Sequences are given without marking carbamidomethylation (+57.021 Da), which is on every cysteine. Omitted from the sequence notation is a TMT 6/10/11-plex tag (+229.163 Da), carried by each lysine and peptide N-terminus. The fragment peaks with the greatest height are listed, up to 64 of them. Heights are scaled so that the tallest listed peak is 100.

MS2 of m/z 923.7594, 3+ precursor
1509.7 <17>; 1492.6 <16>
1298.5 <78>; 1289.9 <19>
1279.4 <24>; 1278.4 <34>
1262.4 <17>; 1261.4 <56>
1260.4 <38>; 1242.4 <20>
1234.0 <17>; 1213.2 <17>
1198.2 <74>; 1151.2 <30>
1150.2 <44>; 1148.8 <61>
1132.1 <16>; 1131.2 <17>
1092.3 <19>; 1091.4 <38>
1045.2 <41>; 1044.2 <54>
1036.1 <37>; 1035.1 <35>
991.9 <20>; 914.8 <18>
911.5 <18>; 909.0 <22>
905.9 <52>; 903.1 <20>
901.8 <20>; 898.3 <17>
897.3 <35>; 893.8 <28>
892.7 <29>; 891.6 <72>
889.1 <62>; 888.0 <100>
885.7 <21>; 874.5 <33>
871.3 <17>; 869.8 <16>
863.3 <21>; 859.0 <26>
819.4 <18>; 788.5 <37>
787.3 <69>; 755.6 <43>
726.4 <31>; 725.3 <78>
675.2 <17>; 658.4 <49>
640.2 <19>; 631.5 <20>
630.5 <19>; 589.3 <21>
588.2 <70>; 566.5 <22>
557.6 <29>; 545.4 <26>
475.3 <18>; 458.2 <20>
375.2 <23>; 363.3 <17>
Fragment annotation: y3 +AER at 375.2, y5 +NV at 588.2, y6 +H at 725.3, y6²⁺ at 363.3, y7 +Y at 888.0, y8 +F at 1035.1, y9 +D at 1150.2, y10 +Q at 1278.4, y11²⁺ +A at 675.2, y12 +C at 1509.7, y12²⁺ at 755.6, y14²⁺ +SE at 863.3, y16²⁺ +EQ at 991.9, y20²⁺ at 1213.2, b2 +DL at 458.2, b4 +SI at 658.4, b5 +E at 787.3, b7 +EQ at 1044.2, b8 +S at 1131.2, b9 +E at 1260.4, b16²⁺ at 1091.4, b17²⁺ +N at 1148.8, b18²⁺ +V at 1198.2, b20²⁺ +AE at 1298.5, y7-NH3 at 871.3, b9-H2O at 1242.4, b4-H2O or y10²⁺ at 640.2, y5 M+1 at 589.3, y6 M+1 at 726.4, b5 M+1 at 788.5, y7 M+1 at 889.1, b7 M+1 at 1045.2, y9 M+1 at 1151.2, y10 M+1 at 1279.4
Likeliest peptide: DLSIEEQSECAQDFYHNVAER (0.99)
Theoretical neutral mass: 2768.2551 Da | Precursor mass error: +0.5 ppm | Protein: Rab5 GDP/GTP exchange factor (RABGEF1, Q9UJ41) | Protein positions: 172-192 | Residues the ladder does not order: S3-I4, E6-Q7, A19-E20

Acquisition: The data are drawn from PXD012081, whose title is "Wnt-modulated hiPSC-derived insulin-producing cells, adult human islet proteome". Derived from Homo sapiens. Sample details: run type: fraction series; material: hiPSC-derived pancreatic endocrine cells and adult pancreatic islets (mixed in TMT pool); extract: basic pH reversed-phase peptide fraction. The protein sample was treated with trypsin for digestion. Note that the data were acquired on Orbitrap Fusion with CID fragmentation. Fragment masses are of low resolution, good to about 0.5 m/z.